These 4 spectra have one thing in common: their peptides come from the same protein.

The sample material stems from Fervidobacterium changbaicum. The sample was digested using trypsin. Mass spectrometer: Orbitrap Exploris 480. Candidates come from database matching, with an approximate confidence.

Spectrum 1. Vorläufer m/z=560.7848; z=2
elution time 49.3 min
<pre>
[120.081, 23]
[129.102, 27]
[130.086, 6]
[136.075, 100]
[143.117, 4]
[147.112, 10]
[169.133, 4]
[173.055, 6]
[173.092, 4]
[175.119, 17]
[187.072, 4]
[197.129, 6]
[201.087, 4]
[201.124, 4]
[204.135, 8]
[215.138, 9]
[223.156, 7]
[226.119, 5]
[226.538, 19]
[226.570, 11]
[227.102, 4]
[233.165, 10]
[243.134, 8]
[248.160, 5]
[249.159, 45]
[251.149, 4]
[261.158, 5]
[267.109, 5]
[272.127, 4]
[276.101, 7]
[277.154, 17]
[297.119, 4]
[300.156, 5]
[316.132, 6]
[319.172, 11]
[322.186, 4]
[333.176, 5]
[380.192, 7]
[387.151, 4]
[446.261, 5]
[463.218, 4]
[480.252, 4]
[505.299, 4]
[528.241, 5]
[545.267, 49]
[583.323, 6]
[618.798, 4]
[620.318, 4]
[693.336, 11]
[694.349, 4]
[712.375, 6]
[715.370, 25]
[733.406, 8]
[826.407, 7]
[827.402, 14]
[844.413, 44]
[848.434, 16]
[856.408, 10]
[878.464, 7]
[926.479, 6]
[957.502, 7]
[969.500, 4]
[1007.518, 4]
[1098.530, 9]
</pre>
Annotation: 175.119 [y1 +R] | 319.172 [y3 +GS] | 545.267 [y5 +PQ(deam)] | 715.370 [y7 +GI] | 844.413 [y8 +E] | 957.502 [y9 +L] | 277.154 [b2 +YL] | 463.218 [b4 +EG] | 528.241 [y5-NH3] | 826.407 [y8-H2O] | 249.159 [a2] | 187.072 [int EG] | 215.138 [int LE-CO] | 227.102 [int PQ(deam)] | 243.134 [int LE] | 300.156 [int LEG] | 136.075 [Y immonium]
Putative peptide: YLEGIPQ(deam)GSR
Probability correct: 0.95
Close rivals: none in contention

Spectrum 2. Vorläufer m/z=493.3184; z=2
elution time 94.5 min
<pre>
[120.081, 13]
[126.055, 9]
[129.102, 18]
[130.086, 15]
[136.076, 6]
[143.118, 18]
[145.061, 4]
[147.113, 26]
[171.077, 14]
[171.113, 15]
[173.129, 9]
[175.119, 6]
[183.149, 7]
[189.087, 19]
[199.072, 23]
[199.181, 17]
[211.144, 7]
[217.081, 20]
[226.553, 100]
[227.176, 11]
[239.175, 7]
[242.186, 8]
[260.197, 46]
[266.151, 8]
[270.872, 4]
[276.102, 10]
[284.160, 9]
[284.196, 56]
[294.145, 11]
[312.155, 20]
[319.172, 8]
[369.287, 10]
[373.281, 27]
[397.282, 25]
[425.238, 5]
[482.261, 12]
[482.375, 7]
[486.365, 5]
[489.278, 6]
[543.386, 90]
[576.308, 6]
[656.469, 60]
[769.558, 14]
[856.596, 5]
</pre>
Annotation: 147.113 [y1 +K] | 260.197 [y2 +L] | 373.281 [y3 +I] | 486.365 [y4 +I] | 543.386 [y5 +G] | 656.469 [y6 +L] | 769.558 [y7 +I] | 217.081 [b2 +ES] | 129.102 [y1-H2O] | 130.086 [y1-NH3] | 242.186 [y2-H2O] | 199.072 [b2-H2O] | 312.155 [b3-H2O] | 425.238 [b4-H2O] | 482.261 [b5-H2O] | 189.087 [a2] | 143.118 [int LG-CO] | 171.113 [int LG] | 199.181 [int IL-CO] | 227.176 [int IL] | 284.196 [int ILG] | 397.282 [int ILGI]
Putative peptide: ESILGIILK
Probability correct: 0.99
Close rivals: none in contention

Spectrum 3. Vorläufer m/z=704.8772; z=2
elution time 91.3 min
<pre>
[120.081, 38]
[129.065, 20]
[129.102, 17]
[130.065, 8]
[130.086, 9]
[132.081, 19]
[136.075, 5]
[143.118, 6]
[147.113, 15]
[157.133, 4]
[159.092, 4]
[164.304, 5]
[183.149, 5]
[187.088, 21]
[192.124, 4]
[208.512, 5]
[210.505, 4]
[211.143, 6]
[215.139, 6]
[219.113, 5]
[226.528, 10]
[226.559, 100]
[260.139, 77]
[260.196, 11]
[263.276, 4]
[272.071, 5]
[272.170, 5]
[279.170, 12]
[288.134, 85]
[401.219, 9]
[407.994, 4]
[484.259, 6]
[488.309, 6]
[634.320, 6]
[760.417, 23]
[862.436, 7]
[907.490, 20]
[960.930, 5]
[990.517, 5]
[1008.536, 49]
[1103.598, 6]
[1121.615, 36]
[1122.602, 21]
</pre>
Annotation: 147.113 [y1 +K] | 260.196 [y2 +L] | 488.309 [y4 +LD] | 760.417 [y7 +GSQ] | 907.490 [y8 +F] | 1008.536 [y9 +T] | 1121.615 [y10 +L] | 288.134 [b2 +TW] | 401.219 [b3 +L] | 129.102 [y1-H2O] | 130.086 [y1-NH3] | 990.517 [y9-H2O] | 1103.598 [y10-H2O] | 484.259 [b4-H2O] | 260.139 [a2] | 215.139 [int LT] | 120.081 [F immonium] | 159.092 [W immonium]
Putative peptide: TWLTFGSQLDLK
Probability correct: 0.99
Close rivals: none in contention

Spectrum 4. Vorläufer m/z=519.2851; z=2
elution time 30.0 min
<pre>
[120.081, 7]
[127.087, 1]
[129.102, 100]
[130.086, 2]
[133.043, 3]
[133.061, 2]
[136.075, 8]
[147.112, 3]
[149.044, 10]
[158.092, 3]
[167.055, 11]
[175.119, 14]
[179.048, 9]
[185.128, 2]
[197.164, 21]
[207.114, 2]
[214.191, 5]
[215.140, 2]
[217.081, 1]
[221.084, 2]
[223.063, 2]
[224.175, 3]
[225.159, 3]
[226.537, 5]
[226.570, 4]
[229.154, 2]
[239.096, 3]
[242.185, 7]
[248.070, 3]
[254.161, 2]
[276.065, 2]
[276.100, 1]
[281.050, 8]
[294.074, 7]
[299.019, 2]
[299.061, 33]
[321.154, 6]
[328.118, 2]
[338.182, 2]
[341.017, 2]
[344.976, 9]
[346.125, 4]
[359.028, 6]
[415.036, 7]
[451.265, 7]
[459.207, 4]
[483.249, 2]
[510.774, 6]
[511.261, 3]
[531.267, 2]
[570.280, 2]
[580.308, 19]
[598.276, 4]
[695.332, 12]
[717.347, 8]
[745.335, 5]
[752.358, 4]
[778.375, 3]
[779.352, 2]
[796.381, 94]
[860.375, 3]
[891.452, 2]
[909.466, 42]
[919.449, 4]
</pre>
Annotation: 175.119 [y1 +R] | 338.182 [y2 +Y] | 451.265 [y3 +I] | 580.308 [y4 +E] | 695.332 [y5 +D] | 796.381 [y6 +T] | 909.466 [y7 +I] | 242.185 [b2 +KI] | 158.092 [y1-NH3] | 321.154 [y2-NH3] | 778.375 [y6-H2O] | 779.352 [y6-NH3] | 891.452 [y7-H2O] | 224.175 [b2-H2O] | 225.159 [b2-NH3] | 570.280 [b5-NH3] | 214.191 [a2] | 510.774 [p-NH3^2] | 215.140 [int IT] | 217.081 [int TD] | 346.125 [int TDE] | 459.207 [int ITDE] | 136.075 [Y immonium]
Putative peptide: KITDEIYR
Probability correct: 0.99
Close rivals: none in contention

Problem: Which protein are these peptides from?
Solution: Aldo/keto reductase (CBS1_02535, A0ABX5QQV1).

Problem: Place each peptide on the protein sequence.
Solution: TWLTFGSQLDLK (20-31), ESILGIILK (60-68), YLEGIPQGSR (217-226), KITDEIYR (304-311).

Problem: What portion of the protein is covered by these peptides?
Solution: Together they cover 39 out of 317 residues (12%).